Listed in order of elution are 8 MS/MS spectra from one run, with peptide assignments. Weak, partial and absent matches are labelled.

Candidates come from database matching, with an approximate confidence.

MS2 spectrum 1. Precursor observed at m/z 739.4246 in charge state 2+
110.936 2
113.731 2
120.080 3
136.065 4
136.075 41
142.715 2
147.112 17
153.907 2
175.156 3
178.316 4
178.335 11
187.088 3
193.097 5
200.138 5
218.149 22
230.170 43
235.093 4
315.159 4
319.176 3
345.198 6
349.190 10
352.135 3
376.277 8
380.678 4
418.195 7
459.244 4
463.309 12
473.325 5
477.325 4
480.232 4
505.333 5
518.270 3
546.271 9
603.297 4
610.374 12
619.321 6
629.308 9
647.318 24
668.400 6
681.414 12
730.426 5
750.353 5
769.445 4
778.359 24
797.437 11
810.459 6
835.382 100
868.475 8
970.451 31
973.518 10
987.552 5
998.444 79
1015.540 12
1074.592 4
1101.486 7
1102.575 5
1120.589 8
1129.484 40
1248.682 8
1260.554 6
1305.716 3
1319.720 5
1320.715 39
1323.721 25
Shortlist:
- K(+229.16)FYEAFSK(+229.16) - 0.75
- (+229.16)-KFYEAFSK(+229.16) - 0.20
Localization is not certain.
Measured neutral mass: 1476.835 Da
Interpreted peaks under the best match:
110.936 2 unknown
113.731 2 unknown
120.080 3 imm F
136.065 4 unknown
136.075 41 imm Y
142.715 2 unknown
147.112 17 unknown
153.907 2 unknown
175.156 3 unknown
178.316 4 unknown
178.335 11 unknown
187.088 3 unknown
193.097 5 unknown
200.138 5 unknown
218.149 22 unknown
230.170 43 intact tag
235.093 4 unknown
315.159 4 unknown
319.176 3 unknown
345.198 6 unknown
349.190 10 unknown
352.135 3 unknown
376.277 8 y1
380.678 4 unknown
418.195 7 unknown
459.244 4 unknown
463.309 12 y2
473.325 5 unknown
477.325 4 unknown
480.232 4 unknown
505.333 5 b2
518.270 3 unknown
546.271 9 unknown
603.297 4 unknown
610.374 12 y3
619.321 6 unknown
629.308 9 unknown
647.318 24 unknown
668.400 6 b3
681.414 12 y4
730.426 5 prec-H2O^2+
750.353 5 unknown
769.445 4 a4
778.359 24 unknown
797.437 11 b4
810.459 6 y5
835.382 100 unknown
868.475 8 b5
970.451 31 unknown
973.518 10 y6
987.552 5 a6
998.444 79 unknown
1015.540 12 b6
1074.592 4 unknown
1101.486 7 unknown
1102.575 5 b7
1120.589 8 y7
1129.484 40 unknown
1248.682 8 unknown
1260.554 6 unknown
1305.716 3 unknown
1319.720 5 unknown
1320.715 39 unknown
1323.721 25 unknown

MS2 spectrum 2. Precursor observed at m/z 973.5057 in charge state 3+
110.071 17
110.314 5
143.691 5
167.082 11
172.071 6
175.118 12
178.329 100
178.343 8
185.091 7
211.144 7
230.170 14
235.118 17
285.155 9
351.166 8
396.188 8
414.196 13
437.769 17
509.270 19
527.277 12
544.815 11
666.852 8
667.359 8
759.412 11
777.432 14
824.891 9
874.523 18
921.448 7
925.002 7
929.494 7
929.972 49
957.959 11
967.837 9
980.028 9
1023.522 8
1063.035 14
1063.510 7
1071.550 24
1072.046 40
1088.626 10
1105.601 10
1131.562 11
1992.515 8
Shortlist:
- EIGNLLHPSVPISNDEDVDNK(+229.16)VER - 0.90
Mods: a TMT 6/10/11-plex tag on K21
Calculated monoisotopic mass: 2917.4984 Da
Bonds covered: 9 of 23
Measured neutral mass: 2917.495 Da
Order taken from the database: E1-N4, L6-H7, P8-V10, P11-I12, S13-D15, E16-D17, V18-D19, N20-E23
Interpreted peaks:
110.071 17 imm H
110.314 5 unknown
143.691 5 unknown
167.082 11 int. PS-H2O
172.071 6 int. GN
175.118 12 y1
178.329 100 unknown
178.343 8 unknown
185.091 7 int. PS
211.144 7 int. PI
230.170 14 intact tag
235.118 17 int. HP
285.155 9 int. IGN
351.166 8 unknown
396.188 8 b4-H2O
414.196 13 b4
437.769 17 y5^2+
509.270 19 b5-H2O
527.277 12 b5
544.815 11 y7^2+
666.852 8 y9^2+
667.359 8 y9^2+ 13C
759.412 11 b7-H2O
777.432 14 b7
824.891 9 y12^2+
874.523 18 y5
921.448 7 y14-NH3^2+
925.002 7 unknown
929.494 7 unknown
929.972 49 y14^2+
957.959 11 unknown
967.837 9 prec-NH3^3+
980.028 9 unknown
1023.522 8 unknown
1063.035 14 y17-NH3^2+
1063.510 7 unknown
1071.550 24 y17^2+
1072.046 40 y17^2+ 13C
1088.626 10 y7
1105.601 10 unknown
1131.562 11 y18-NH3^2+
1992.515 8 unknown

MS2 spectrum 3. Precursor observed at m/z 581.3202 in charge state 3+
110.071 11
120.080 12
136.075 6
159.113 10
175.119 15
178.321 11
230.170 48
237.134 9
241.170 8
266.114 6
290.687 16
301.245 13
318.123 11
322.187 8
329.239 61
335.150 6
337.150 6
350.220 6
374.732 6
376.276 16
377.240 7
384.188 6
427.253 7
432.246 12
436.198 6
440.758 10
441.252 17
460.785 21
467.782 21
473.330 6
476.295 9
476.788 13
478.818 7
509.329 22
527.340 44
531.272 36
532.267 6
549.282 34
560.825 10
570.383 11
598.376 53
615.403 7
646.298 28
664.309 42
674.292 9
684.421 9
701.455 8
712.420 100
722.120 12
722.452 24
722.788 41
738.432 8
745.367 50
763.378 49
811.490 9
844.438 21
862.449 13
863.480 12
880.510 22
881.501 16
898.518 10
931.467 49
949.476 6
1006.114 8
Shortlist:
- (+229.16)-VPTANVS(-18.01)VVDLTC(+57.02)R - 0.55
- (+229.16)-VPTANVSVVD(-18.01)LTC(+57.02)R - 0.30
Localization is not certain.
Measured neutral mass: 1740.939 Da
Interpreted peaks under the best match:
110.071 11 unknown
120.080 12 unknown
136.075 6 unknown
159.113 10 unknown
175.119 15 y1
178.321 11 unknown
230.170 48 intact tag
237.134 9 unknown
241.170 8 unknown
266.114 6 unknown
290.687 16 unknown
301.245 13 a1
318.123 11 y2-NH3
322.187 8 unknown
329.239 61 b1
335.150 6 y2
337.150 6 unknown
350.220 6 unknown
374.732 6 unknown
376.276 16 unknown
377.240 7 unknown
384.188 6 int. PTAN
427.253 7 int. VVDL
432.246 12 unknown
436.198 6 y3
440.758 10 unknown
441.252 17 unknown
460.785 21 unknown
467.782 21 unknown
473.330 6 unknown
476.295 9 unknown
476.788 13 unknown
478.818 7 unknown
509.329 22 b3-H2O
527.340 44 b3
531.272 36 y4-H2O
532.267 6 unknown
549.282 34 y4
560.825 10 unknown
570.383 11 a4
598.376 53 b4
615.403 7 unknown
646.298 28 y5-H2O
664.309 42 y5
674.292 9 unknown
684.421 9 a5
701.455 8 unknown
712.420 100 b5
722.120 12 unknown
722.452 24 unknown
722.788 41 unknown
738.432 8 unknown
745.367 50 y6-H2O
763.378 49 y6
811.490 9 b6
844.438 21 y7-H2O
862.449 13 y7
863.480 12 b7-NH3
880.510 22 b7
881.501 16 unknown
898.518 10 unknown
931.467 49 y8
949.476 6 unknown
1006.114 8 unknown

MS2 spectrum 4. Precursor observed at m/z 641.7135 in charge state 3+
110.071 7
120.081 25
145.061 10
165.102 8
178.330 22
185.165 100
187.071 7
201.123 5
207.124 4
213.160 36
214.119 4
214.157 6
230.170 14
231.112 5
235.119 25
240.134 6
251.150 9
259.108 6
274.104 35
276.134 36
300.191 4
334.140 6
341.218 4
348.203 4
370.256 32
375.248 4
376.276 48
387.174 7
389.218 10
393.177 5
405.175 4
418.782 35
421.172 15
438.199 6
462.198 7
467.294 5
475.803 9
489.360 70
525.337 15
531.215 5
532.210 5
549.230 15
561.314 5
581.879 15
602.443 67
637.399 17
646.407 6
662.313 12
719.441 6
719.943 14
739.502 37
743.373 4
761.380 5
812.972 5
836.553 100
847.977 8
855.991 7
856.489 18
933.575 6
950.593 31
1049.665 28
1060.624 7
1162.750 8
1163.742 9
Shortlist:
- VLSGEFQIVNPHLLK(+229.16) - 0.99
Mods: a TMT 6/10/11-plex tag on K15
Calculated monoisotopic mass: 1922.1192 Da
Bonds covered: 11 of 14
Measured neutral mass: 1922.119 Da
Order taken from the database: V1-L2, G4-E5, F6-Q7
Interpreted peaks:
110.071 7 imm H
120.081 25 imm F
145.061 10 int. SG
165.102 8 unknown
178.330 22 unknown
185.165 100 a2
187.071 7 int. GE
201.123 5 int. LS
207.124 4 int. PH-CO
213.160 36 b2
214.119 4 int. VN
214.157 6 unknown
230.170 14 intact tag
231.112 5 unknown
235.119 25 int. PH
240.134 6 unknown
251.150 9 int. HL
259.108 6 unknown
274.104 35 int. SGE
276.134 36 int. FQ
300.191 4 b3
334.140 6 int. GEF
341.218 4 int. QIV
348.203 4 int. PHL
370.256 32 y4^2+
375.248 4 unknown
376.276 48 y1
387.174 7 unknown
389.218 10 int. FQI
393.177 5 unknown
405.175 4 int. EFQ
418.782 35 y5^2+
421.172 15 int. SGEF
438.199 6 unknown
462.198 7 int. GEFQ
467.294 5 y6-NH3^2+
475.803 9 y6^2+
489.360 70 y2
525.337 15 y7^2+
531.215 5 unknown
532.210 5 unknown
549.230 15 unknown
561.314 5 unknown
581.879 15 y8^2+
602.443 67 y3
637.399 17 y9-NH3^2+
646.407 6 unknown
662.313 12 unknown
719.441 6 y10^2+
719.943 14 unknown
739.502 37 y4
743.373 4 b7-H2O
761.380 5 b7
812.972 5 unknown
836.553 100 y5
847.977 8 unknown
855.991 7 y13^2+
856.489 18 unknown
933.575 6 y6-NH3
950.593 31 y6
1049.665 28 y7
1060.624 7 unknown
1162.750 8 y8
1163.742 9 unknown

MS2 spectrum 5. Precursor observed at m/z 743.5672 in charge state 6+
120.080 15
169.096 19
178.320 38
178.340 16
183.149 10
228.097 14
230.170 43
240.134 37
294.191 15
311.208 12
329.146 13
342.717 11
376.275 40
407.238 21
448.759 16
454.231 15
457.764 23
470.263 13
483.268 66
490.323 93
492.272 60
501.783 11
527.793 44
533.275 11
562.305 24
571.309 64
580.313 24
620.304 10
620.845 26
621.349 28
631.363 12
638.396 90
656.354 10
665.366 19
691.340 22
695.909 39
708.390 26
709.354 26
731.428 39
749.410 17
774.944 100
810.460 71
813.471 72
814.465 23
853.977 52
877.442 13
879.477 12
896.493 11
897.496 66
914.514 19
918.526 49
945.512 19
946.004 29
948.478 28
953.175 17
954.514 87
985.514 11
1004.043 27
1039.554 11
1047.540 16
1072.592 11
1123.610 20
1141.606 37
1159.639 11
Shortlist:
- (+229.16)-IFPPETSASVAATPPPSTASAPAAVNSSASADK(+229.16)PLSNMK(+229.16) with an M+1 precursor - 0.99
Mods: a TMT 6/10/11-plex tag on the N-terminus, a TMT 6/10/11-plex tag on K33 and a TMT 6/10/11-plex tag on K39
Calculated monoisotopic mass: 4454.3612 Da
Bonds covered: 18 of 38
Measured neutral mass: 4455.360 Da (M+1 peak)
Order taken from the database: I1-F2, P3-E5, S7-A8, S9-P14, P15-A21, P22-A24, P34-L35, S36-M38
Interpreted peaks:
120.080 15 imm F
169.096 19 int. AP
178.320 38 unknown
178.340 16 unknown
183.149 10 unknown
228.097 14 unknown
230.170 43 intact tag
240.134 37 int. APA
294.191 15 unknown
311.208 12 unknown
329.146 13 unknown
342.717 11 unknown
376.275 40 y1
407.238 21 unknown
448.759 16 unknown
454.231 15 int. PPSTA
457.764 23 unknown
470.263 13 unknown
483.268 66 unknown
490.323 93 b2
492.272 60 unknown
501.783 11 unknown
527.793 44 unknown
533.275 11 unknown
562.305 24 unknown
571.309 64 unknown
580.313 24 unknown
620.304 10 unknown
620.845 26 unknown
621.349 28 unknown
631.363 12 int. SADK(+229.16)
638.396 90 y7^2+
656.354 10 unknown
665.366 19 unknown
691.340 22 unknown
695.909 39 y8^2+
708.390 26 y4
709.354 26 unknown
731.428 39 y9^2+
749.410 17 y18^3+
774.944 100 y10^2+
810.460 71 y11^2+
813.471 72 b5
814.465 23 unknown
853.977 52 y12^2+
877.442 13 unknown
879.477 12 unknown
896.493 11 unknown
897.496 66 y13^2+
914.514 19 b6
918.526 49 y6
945.512 19 y14-H2O^2+
946.004 29 y14-NH3^2+
948.478 28 unknown
953.175 17 y25^3+
954.514 87 y14^2+
985.514 11 unknown
1004.043 27 y15^2+
1039.554 11 unknown
1047.540 16 unknown
1072.592 11 b8
1123.610 20 y18^2+
1141.606 37 b9-H2O
1159.639 11 unknown

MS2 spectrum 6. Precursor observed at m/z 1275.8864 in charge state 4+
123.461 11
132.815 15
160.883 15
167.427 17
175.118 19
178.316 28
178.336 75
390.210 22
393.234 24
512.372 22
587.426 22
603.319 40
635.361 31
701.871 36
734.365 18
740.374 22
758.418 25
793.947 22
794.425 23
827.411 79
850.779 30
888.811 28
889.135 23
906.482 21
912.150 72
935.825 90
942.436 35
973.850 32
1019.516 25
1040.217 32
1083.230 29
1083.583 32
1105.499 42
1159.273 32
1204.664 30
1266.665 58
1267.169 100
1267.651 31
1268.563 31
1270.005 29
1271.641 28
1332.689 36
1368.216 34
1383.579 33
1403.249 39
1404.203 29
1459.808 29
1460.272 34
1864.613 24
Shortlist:
- (+229.16)-K(+229.16)HEAFESDLAAHQDRVEQ(+0.98)IAAIAQELNELDYYDSHNVNTR with an M+1 precursor - 0.45
- (+229.16)-K(+229.16)HEAFESDLAAHQ(+0.98)DRVEQIAAIAQELNELDYYDSHNVNTR with an M+1 precursor - 0.20
- (+229.16)-K(+229.16)HEAFESDLAAHQDRVEQIAAIAQELNELDYYDSHNVNTR with an M+2 precursor - 0.20
A deamidated peptide is hard to tell from a heavier isotope of the unmodified one.
Measured neutral mass: 5099.516 Da (M+1 peak)
Interpreted peaks under the best match:
123.461 11 unknown
132.815 15 unknown
160.883 15 unknown
167.427 17 unknown
175.118 19 y1
178.316 28 unknown
178.336 75 unknown
390.210 22 y3
393.234 24 unknown
512.372 22 unknown
587.426 22 b1
603.319 40 y5
635.361 31 b7-H2O^2+
701.871 36 b8^2+
734.365 18 unknown
740.374 22 y6
758.418 25 b9^2+
793.947 22 unknown
794.425 23 unknown
827.411 79 y7
850.779 30 unknown
888.811 28 unknown
889.135 23 unknown
906.482 21 unknown
912.150 72 unknown
935.825 90 unknown
942.436 35 y8
973.850 32 b22^3+
1019.516 25 b14^2+
1040.217 32 b24^3+
1083.230 29 b25^3+
1083.583 32 unknown
1105.499 42 y9
1159.273 32 unknown
1204.664 30 unknown
1266.665 58 unknown
1267.169 100 unknown
1267.651 31 b18-NH3^2+
1268.563 31 y10
1270.005 29 unknown
1271.641 28 unknown
1332.689 36 b19^2+
1368.216 34 b20^2+
1383.579 33 y11
1403.249 39 unknown
1404.203 29 unknown
1459.808 29 unknown
1460.272 34 b22^2+
1864.613 24 unknown

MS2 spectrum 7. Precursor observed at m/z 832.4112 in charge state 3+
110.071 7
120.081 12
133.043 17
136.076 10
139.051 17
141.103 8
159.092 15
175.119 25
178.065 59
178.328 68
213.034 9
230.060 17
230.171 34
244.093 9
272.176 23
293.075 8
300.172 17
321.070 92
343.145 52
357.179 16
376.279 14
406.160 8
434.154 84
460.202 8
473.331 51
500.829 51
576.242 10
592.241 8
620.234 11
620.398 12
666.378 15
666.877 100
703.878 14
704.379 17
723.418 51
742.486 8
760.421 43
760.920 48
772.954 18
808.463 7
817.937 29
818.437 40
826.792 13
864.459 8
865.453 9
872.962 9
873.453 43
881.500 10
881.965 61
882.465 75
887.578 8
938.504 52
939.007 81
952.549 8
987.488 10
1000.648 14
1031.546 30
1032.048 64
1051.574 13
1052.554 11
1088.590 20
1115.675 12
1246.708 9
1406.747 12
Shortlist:
- C(+57.02)C(+57.02)LWIQDLC(+57.02)MDLQNLK(+229.16)R - 0.99
Mods: carbamidomethylation on C1, carbamidomethylation on C2, carbamidomethylation on C9 and a TMT 6/10/11-plex tag on K16
Calculated monoisotopic mass: 2494.2156 Da
Bonds covered: 11 of 16
Measured neutral mass: 2494.212 Da
Order taken from the database: L12-K16
Interpreted peaks:
110.071 7 unknown
120.081 12 unknown
133.043 17 a1
136.076 10 unknown
139.051 17 unknown
141.103 8 unknown
159.092 15 imm W
175.119 25 y1
178.065 59 unknown
178.328 68 unknown
213.034 9 unknown
230.060 17 unknown
230.171 34 intact tag
244.093 9 unknown
272.176 23 unknown
293.075 8 a2
300.172 17 unknown
321.070 92 b2
343.145 52 unknown
357.179 16 int. IQD
376.279 14 unknown
406.160 8 a3
434.154 84 b3
460.202 8 int. C(+57.02)LW
473.331 51 unknown
500.829 51 y6^2+
576.242 10 unknown
592.241 8 a4
620.234 11 b4
620.398 12 unknown
666.378 15 unknown
666.877 100 unknown
703.878 14 y9^2+
704.379 17 y9^2+ 13C
723.418 51 unknown
742.486 8 y4-NH3
760.421 43 y10^2+
760.920 48 y10^2+ 13C
772.954 18 unknown
808.463 7 unknown
817.937 29 y11^2+
818.437 40 y11^2+ 13C
826.792 13 unknown
864.459 8 unknown
865.453 9 unknown
872.962 9 y12-H2O^2+
873.453 43 y12-NH3^2+
881.500 10 unknown
881.965 61 y12^2+
882.465 75 y12^2+ 13C
887.578 8 unknown
938.504 52 y13^2+
939.007 81 y13^2+ 13C
952.549 8 unknown
987.488 10 unknown
1000.648 14 y6
1031.546 30 y14^2+
1032.048 64 y14^2+ 13C
1051.574 13 unknown
1052.554 11 unknown
1088.590 20 unknown
1115.675 12 y7
1246.708 9 y8
1406.747 12 y9

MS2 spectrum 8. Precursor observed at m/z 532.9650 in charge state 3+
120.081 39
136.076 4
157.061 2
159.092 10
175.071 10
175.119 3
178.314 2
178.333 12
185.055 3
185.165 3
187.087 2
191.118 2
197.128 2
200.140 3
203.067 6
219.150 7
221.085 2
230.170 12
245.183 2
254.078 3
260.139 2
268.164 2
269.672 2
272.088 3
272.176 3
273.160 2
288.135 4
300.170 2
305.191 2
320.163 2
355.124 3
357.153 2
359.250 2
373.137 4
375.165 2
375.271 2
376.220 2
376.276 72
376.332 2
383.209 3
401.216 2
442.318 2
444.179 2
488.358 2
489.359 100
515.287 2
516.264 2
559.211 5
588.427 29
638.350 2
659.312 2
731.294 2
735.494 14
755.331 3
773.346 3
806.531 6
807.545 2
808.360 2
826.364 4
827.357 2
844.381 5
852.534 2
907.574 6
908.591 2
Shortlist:
- DSSTWLTAFVLK(+229.16) - 0.99
Mods: a TMT 6/10/11-plex tag on K12
Calculated monoisotopic mass: 1595.8762 Da
Bonds covered: 7 of 11
Measured neutral mass: 1595.873 Da
Order taken from the database: D1-S2, S3-L6
Interpreted peaks:
120.081 39 imm F
136.076 4 unknown
157.061 2 unknown
159.092 10 imm W
175.071 10 a2
175.119 3 unknown
178.314 2 unknown
178.333 12 unknown
185.055 3 b2-H2O
185.165 3 unknown
187.087 2 unknown
191.118 2 unknown
197.128 2 unknown
200.140 3 unknown
203.067 6 b2
219.150 7 unknown
221.085 2 unknown
230.170 12 intact tag
245.183 2 y2^2+
254.078 3 unknown
260.139 2 int. TW-CO
268.164 2 unknown
269.672 2 unknown
272.088 3 b3-H2O
272.176 3 int. WL-CO
273.160 2 unknown
288.135 4 int. TW
300.170 2 int. WL
305.191 2 unknown
320.163 2 unknown
355.124 3 unknown
357.153 2 int. STW-H2O
359.250 2 y1-NH3
373.137 4 b4-H2O
375.165 2 int. STW
375.271 2 unknown
376.220 2 unknown
376.276 72 y1
376.332 2 unknown
383.209 3 int. TWL-H2O
401.216 2 int. TWL
442.318 2 unknown
444.179 2 unknown
488.358 2 unknown
489.359 100 y2
515.287 2 unknown
516.264 2 unknown
559.211 5 b5-H2O
588.427 29 y3
638.350 2 unknown
659.312 2 unknown
731.294 2 unknown
735.494 14 y4
755.331 3 unknown
773.346 3 b7-H2O
806.531 6 y5
807.545 2 unknown
808.360 2 unknown
826.364 4 unknown
827.357 2 unknown
844.381 5 b8-H2O
852.534 2 unknown
907.574 6 y6
908.591 2 unknown

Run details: Organism(s): Homo sapiens. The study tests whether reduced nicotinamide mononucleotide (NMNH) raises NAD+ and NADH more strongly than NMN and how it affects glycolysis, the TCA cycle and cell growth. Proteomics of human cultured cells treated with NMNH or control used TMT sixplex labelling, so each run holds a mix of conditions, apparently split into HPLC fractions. Experimental condition: material: cultured cells. Digestion enzyme: trypsin. Fragmentation by HCD; spectra measured on Orbitrap Fusion Lumos.